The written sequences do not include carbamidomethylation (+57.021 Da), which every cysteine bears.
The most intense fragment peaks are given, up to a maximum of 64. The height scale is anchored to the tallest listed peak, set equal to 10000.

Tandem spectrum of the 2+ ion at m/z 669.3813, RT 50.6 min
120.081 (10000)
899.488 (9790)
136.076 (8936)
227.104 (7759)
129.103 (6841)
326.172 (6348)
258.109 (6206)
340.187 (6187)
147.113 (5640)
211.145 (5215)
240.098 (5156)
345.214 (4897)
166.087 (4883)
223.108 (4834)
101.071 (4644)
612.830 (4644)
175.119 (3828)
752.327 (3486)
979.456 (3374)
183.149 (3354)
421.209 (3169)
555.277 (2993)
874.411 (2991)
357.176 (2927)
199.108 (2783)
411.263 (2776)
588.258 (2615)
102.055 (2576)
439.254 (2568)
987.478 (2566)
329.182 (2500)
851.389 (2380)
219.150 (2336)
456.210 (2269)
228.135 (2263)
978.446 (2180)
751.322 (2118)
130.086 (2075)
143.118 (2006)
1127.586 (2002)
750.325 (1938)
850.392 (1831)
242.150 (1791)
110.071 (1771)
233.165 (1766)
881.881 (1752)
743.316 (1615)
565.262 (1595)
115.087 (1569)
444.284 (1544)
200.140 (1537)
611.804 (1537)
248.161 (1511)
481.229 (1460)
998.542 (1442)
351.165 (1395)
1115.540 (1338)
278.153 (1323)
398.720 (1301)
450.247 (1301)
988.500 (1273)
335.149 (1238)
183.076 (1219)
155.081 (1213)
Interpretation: LPEVPTQEVPTK - probable
Elemental formula: C60H100N14O20
Theoretical neutral mass: 1336.7238 Da
Explained intensity: 41%
Bond coverage: 8 of 11
Residues whose order the peaks leave open: P5-E8
Fragment ions:
y1+: 147.113
y2+: 248.161
y3+: 345.214
y4+: 444.284
y8+: 899.488
y8++: 450.247
y9+: 998.542
y10+: 1127.586
y11++: 612.830
b2+: 211.145
b3+: 340.187
b4+: 439.254
y1-H2O+: 129.103
y1-NH3+: 130.086
a2+: 183.149
a4+: 411.263
internal PEV: 326.172
internal QEV: 357.176
internal PTQE: 456.210
internal PTQEV: 555.277
immonium Q: 101.071
immonium E: 102.055

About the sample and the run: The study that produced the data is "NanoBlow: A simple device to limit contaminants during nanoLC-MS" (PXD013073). Species sampled: Mus musculus. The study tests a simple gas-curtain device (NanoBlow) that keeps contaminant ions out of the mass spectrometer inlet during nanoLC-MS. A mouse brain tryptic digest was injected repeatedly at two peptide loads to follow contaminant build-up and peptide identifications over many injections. Sample conditions: material: brain tryptic digest; dose: 100 ng peptide injected. Digested with trypsin. Instrument used: Q Exactive. Fragmentation used: HCD.